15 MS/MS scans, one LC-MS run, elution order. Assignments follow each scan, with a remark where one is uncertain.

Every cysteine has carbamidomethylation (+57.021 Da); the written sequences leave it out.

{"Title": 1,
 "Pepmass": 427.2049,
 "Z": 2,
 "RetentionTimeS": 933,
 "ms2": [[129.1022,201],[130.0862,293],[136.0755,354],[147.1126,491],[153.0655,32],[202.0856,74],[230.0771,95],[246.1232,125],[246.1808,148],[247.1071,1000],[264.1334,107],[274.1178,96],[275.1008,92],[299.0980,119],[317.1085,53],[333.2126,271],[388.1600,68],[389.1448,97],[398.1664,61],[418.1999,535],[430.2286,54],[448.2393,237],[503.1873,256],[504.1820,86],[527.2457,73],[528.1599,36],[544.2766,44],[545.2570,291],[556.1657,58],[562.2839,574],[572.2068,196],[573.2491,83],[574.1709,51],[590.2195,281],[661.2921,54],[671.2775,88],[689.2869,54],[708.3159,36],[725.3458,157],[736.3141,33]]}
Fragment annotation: 147.11 y1, 246.18 y2, 333.21 y3, 448.24 y4, 562.28 y5, 725.35 y6, 129.10 y1-H2O, 130.09 y1-NH3, 430.23 y4-H2O, 544.28 y5-H2O, 545.26 y5-NH3, 708.32 y6-NH3, 274.12 b2-H2O, 275.10 b2-NH3, 388.16 b3-H2O, 389.14 b3-NH3, 503.19 b4-H2O, 590.22 b5-H2O, 689.29 b6-H2O, 264.13 a2, 418.20 parent-H2O++, 230.08 int(ND), 299.10 int(NDS-H2O), 317.11 int(NDS), 136.08 Imm-Y
Possible sequences:
* QYNDSVK (prob. 99%)

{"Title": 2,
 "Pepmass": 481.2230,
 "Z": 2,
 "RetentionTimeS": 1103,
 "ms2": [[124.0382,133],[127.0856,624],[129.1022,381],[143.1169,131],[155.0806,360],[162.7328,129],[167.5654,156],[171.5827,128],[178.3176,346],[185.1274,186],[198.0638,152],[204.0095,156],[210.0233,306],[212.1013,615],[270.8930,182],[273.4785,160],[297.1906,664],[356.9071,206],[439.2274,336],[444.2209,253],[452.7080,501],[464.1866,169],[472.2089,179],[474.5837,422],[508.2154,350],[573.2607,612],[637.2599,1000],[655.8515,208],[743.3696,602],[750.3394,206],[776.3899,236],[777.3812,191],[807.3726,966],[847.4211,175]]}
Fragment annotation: 508.22 y4, 637.26 y5, 750.34 y6, 452.71 y8++, 155.08 b2, 212.10 b3, 444.22 y4-CH4SO, 573.26 y5-CH4SO, 127.09 a2
Possible sequences:
* GPGLEEGM[Oxidation]R (prob. 99%)

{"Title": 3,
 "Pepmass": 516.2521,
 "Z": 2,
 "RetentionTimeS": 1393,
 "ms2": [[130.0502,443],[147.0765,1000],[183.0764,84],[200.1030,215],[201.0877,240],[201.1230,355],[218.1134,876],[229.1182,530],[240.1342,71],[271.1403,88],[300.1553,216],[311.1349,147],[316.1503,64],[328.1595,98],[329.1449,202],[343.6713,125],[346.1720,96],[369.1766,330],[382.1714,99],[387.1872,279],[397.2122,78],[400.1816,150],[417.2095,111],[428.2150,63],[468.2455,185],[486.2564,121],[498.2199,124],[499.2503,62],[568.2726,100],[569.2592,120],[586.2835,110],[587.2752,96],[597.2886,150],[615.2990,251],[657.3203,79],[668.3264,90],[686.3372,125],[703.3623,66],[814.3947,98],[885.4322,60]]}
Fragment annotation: 147.08 y1, 218.11 y2, 346.17 y3, 417.21 y4, 229.12 b2, 300.16 b3, 387.19 b4, 486.26 b5, 615.30 b6, 686.34 b7, 814.39 b8, 885.43 b9, 130.05 y1-NH3, 200.10 y2-H2O, 201.09 y2-NH3, 328.16 y3-H2O, 329.14 y3-NH3, 400.18 y4-NH3, 369.18 b4-H2O, 468.25 b5-H2O, 597.29 b6-H2O, 668.33 b7-H2O, 201.12 a2, 271.14 int(AQA), 316.15 int(SVE), 428.22 int(VEAQ)
Possible sequences:
* VEASVEAQAQ (prob. 99%)

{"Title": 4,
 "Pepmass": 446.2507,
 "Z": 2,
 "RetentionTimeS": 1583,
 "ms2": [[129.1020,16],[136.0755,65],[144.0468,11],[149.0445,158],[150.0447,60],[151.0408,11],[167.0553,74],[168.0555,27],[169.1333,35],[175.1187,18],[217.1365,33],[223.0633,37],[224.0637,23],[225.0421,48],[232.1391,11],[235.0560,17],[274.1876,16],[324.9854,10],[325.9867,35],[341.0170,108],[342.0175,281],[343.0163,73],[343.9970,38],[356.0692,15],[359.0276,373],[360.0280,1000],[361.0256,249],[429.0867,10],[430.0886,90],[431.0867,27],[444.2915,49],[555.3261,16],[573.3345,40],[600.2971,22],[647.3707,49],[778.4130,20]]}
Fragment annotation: 647.37 y7, 778.41 y8, 129.10 y1-H2O, 217.14 a2
Possible sequences:
* LMAGTGLTK (prob. 90%)

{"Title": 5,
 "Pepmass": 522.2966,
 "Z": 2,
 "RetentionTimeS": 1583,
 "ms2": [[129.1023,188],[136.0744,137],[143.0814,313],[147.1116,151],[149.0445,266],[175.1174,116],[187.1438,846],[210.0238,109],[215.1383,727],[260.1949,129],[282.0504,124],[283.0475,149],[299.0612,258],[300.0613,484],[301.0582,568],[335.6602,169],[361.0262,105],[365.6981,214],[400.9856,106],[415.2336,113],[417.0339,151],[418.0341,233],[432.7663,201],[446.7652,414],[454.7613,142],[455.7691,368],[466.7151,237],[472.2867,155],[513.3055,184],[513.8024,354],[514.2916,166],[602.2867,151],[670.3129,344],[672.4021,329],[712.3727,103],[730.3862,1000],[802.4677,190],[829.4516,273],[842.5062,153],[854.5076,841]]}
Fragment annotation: 147.11 y1, 730.39 y6, 365.70 y6++, 829.45 y7, 415.23 y7++, 215.14 b2, 129.10 y1-H2O, 712.37 y6-H2O, 187.14 a2
Possible sequences:
* TIVPHTTFK (prob. 90%)

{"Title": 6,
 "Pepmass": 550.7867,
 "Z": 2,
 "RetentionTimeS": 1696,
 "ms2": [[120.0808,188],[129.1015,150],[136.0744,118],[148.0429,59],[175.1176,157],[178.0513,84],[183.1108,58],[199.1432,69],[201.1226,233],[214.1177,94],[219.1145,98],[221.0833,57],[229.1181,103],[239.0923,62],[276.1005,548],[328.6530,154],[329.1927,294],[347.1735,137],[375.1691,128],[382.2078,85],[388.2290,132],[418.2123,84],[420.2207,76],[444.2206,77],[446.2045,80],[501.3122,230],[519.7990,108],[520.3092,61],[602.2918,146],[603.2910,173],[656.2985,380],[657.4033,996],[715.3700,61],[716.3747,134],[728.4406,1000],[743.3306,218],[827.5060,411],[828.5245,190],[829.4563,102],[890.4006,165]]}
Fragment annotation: 175.12 y1, 347.17 y3, 444.22 y4, 602.29 y6, 715.37 y7
Possible sequences:
* GAGSLIASPDGR (prob. 90%)

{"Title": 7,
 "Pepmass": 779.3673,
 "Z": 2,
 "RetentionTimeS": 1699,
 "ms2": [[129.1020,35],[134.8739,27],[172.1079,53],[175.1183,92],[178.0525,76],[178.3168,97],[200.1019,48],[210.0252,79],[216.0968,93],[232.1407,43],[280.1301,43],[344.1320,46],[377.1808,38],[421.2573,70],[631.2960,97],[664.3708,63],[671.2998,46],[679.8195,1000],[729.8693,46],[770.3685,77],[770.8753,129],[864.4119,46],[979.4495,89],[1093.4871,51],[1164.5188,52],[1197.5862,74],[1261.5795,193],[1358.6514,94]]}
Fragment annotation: 175.12 y1, 421.26 y3, 864.41 y7, 979.45 y8, 1093.49 y9, 1164.52 y10, 1261.58 y11, 631.30 y11++, 1358.65 y12, 679.82 y12++, 200.10 b2, 671.30 y12-NH3++, 280.13 b3-NH3, 377.18 b4-NH3, 172.11 a2, 770.37 parent-H2O++, 770.88 parent-H2O++ M+1
Possible sequences:
* QAPPANDEQADFVR (prob. 99%)

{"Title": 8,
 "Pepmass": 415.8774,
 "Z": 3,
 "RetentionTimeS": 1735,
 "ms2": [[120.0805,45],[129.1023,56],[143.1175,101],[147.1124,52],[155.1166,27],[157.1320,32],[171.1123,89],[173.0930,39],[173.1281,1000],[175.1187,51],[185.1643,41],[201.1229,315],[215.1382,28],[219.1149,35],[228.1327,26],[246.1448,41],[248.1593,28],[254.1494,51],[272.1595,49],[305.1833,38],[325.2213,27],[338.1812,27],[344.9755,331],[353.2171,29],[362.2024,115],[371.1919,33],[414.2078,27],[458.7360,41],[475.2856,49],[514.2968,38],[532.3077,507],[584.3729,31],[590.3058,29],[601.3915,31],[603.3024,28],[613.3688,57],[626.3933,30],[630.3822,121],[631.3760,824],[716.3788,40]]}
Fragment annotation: 175.12 y1, 338.18 y2, 603.30 y4, 716.38 y5, 458.74 y7++, 414.21 y6-H2O++
Possible sequences:
* ESIAELQHYR (prob. 90%)

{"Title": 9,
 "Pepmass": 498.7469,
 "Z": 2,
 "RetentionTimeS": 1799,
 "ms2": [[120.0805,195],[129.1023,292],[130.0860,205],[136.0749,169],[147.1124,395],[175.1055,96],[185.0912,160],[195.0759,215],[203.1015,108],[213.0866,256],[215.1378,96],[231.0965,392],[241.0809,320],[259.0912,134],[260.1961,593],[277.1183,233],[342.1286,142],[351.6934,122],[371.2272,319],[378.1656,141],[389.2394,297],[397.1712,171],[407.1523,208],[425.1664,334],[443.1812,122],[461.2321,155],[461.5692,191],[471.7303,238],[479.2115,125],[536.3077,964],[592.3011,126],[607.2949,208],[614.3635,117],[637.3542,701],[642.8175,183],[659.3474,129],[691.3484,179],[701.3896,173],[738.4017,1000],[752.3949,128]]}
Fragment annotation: 147.11 y1, 260.20 y2, 389.24 y3, 536.31 y4, 637.35 y5, 738.40 y6, 259.09 b2, 129.10 y1-H2O, 130.09 y1-NH3, 371.23 y3-H2O, 241.08 b2-H2O, 342.13 b3-H2O, 443.18 b4-H2O, 231.10 a2, 175.11 int(TT-CO), 185.09 int(TT-H2O), 203.10 int(TT), 277.12 int(FE), 378.17 int(TFE), 479.21 int(ETTF), 120.08 Imm-F
Possible sequences:
* EETTFEIK (prob. 99%)

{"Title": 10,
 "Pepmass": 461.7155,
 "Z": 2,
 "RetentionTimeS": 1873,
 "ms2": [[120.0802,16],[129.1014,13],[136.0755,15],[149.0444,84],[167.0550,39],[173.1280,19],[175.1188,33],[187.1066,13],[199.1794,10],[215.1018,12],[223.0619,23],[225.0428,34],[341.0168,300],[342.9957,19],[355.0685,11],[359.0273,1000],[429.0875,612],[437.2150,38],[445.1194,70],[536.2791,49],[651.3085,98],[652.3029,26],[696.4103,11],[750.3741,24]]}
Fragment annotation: 175.12 y1, 437.22 y3, 536.28 y4, 651.31 y5, 750.37 y6, 120.08 Imm-F
Possible sequences:
* GDVDVFDR (prob. 90%)

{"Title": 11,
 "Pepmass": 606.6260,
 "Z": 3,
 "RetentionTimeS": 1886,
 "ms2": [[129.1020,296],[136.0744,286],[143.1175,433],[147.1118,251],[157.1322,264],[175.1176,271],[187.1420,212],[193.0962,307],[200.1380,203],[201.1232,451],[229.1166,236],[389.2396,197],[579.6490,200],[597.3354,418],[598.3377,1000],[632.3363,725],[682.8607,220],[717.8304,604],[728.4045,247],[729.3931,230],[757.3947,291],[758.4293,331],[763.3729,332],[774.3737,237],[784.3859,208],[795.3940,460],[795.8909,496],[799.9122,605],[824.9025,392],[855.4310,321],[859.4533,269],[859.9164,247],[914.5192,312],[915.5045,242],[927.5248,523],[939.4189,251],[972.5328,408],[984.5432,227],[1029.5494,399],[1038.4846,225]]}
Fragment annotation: 175.12 y1, 632.34 y6, 763.37 y7, 784.39 b8, 855.43 b9, 1038.48 b11-NH3
Possible sequences:
* TAEKAPDAAEAMGITADR (prob. 90%)

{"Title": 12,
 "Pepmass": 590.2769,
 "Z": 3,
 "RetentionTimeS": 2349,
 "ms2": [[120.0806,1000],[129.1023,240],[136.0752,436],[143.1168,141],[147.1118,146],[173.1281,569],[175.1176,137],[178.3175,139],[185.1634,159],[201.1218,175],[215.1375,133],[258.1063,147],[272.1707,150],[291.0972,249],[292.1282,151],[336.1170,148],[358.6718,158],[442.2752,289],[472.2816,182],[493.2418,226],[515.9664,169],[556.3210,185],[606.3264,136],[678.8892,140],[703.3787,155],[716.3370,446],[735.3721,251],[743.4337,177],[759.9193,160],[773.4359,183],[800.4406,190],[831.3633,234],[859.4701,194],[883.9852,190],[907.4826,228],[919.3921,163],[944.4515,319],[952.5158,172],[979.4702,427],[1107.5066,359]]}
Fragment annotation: 147.11 y1, 716.34 y6, 358.67 y6++, 831.36 y7, 944.45 y8, 1107.51 y9, 292.13 b3, 129.10 y1-H2O, 258.11 int(ADA), 120.08 Imm-F, 136.08 Imm-Y
Possible sequences:
* SGFADAIYLDPM[Oxidation]THSK (prob. 90%)

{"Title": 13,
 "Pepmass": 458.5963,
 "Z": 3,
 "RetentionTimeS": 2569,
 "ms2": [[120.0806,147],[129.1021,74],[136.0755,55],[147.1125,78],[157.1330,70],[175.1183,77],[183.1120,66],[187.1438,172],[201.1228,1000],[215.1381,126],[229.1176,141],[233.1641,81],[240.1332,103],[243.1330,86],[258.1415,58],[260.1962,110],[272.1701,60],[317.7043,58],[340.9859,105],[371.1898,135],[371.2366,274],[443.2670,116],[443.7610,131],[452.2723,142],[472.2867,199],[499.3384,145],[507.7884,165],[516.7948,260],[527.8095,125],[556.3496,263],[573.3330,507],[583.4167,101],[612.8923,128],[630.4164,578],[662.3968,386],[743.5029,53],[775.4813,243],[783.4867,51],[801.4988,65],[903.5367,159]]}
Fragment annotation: 175.12 y1, 371.24 y3, 499.34 y4, 662.40 y5, 775.48 y6, 903.54 y7, 452.27 y7++, 516.79 y8++, 573.33 y9++, 229.12 b2, 443.76 y7-NH3++, 507.79 y8-H2O++, 201.12 a2, 215.14 int(LE-CO), 243.13 int(LE), 371.19 int(LEQ), 136.08 Imm-Y
Possible sequences:
* DLLEQLYKPVR (prob. 99%)

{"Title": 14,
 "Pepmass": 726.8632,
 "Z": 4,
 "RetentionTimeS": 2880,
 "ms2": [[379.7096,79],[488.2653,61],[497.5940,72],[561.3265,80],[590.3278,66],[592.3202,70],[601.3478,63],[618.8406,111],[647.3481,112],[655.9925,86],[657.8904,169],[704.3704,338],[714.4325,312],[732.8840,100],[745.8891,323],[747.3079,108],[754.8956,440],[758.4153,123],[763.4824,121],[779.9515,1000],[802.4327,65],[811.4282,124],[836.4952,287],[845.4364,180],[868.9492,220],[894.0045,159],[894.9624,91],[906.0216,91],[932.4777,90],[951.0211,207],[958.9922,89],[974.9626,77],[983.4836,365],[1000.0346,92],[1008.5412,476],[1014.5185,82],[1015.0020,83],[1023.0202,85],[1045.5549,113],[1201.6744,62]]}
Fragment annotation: 845.44 y15++, 894.96 y16++, 958.99 y17++, 1023.02 y18++, 747.31 b6
Possible sequences:
* MCELNVIQQVANVGHTSIVQNAWHR (prob. 60%)

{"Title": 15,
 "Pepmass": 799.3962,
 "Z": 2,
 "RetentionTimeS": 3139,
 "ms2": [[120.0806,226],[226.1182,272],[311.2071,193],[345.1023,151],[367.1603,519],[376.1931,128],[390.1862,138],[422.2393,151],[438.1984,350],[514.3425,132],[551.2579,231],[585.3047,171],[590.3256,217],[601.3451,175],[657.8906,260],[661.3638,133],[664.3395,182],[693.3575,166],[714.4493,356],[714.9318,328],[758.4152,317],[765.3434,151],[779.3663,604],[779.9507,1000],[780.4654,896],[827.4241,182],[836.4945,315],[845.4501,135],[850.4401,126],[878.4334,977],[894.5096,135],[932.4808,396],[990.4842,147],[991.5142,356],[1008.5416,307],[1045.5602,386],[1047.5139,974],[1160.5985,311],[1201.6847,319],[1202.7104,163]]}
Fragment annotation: 422.24 y4, 585.30 y5, 827.42 y7, 990.48 y8, 1047.51 y9, 1160.60 y10, 693.36 y13++, 367.16 b4, 438.20 b5, 226.12 int(PGA), 120.08 Imm-F
Possible sequences:
* [Gln->pyro-Glu]-QTPGAIGYIEYGFAK (prob. 99%)

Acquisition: Digest: trypsin. The measurements used LTQ Orbitrap Elite as the mass spectrometer and HCD for fragmentation.